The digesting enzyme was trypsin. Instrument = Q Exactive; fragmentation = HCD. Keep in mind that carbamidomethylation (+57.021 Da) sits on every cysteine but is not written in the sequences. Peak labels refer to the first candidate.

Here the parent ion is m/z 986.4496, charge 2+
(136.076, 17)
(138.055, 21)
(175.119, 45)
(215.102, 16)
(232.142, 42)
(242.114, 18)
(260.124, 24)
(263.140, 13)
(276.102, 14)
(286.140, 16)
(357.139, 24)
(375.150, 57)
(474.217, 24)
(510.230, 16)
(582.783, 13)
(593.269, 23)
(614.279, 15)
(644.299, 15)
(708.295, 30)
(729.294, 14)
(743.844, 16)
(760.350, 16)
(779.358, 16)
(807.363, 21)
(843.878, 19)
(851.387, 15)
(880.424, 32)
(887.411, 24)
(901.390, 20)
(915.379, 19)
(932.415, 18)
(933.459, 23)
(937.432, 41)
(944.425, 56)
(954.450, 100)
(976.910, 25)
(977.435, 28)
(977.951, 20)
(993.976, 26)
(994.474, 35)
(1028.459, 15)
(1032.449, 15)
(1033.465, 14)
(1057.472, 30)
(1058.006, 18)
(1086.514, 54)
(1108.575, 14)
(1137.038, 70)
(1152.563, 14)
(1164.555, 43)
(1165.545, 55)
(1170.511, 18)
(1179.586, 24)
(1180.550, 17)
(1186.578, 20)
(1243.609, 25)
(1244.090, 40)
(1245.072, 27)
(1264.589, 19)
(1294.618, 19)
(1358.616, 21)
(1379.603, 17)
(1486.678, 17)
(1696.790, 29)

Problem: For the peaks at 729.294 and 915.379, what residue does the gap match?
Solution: Spacing 186.085 -> tryptophan (W), residue mass 186.079.

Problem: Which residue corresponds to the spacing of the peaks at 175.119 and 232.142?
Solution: Taking the difference yields 57.023, in agreement with glycine (G), residue mass 57.021.

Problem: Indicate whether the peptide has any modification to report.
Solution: Reportable modification: yes; oxidation on M15.

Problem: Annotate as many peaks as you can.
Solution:
- 175.119: y1 +R
- 232.142: y2 +G
- 593.269: y5 +VM[Oxidation]D
- 708.295: y6 +D
- 807.363: y7 +V
- 944.425: y8 +H
- 1243.609: y10 +WI
- 1358.616: y11 +D
- 1486.678: y13 +GA
- 743.844: y13(2+)
- 779.358: y14(2+) +A
- 843.878: y15(2+) +E
- 901.390: y16(2+) +D
- 286.140: b3 +AVD
- 614.279: b7
- 729.294: b8 +D
- 915.379: b9 +W
- 1028.459: b10 +I
- 1165.545: b11 +H
- 1264.589: b12 +V
- 1379.603: b13 +D
- 644.299: y6-CH4SO
- 880.424: y8-CH4SO
- 1179.586: y10-CH4SO
- 1294.618: y11-CH4SO
- 954.450: precursor-CH4SO(2+)
- 977.435: precursor-H2O(2+)
- 977.951: precursor-NH3(2+)

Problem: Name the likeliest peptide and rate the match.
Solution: AVDEAGADWIHVDVM[Oxidation]DGR [0.99]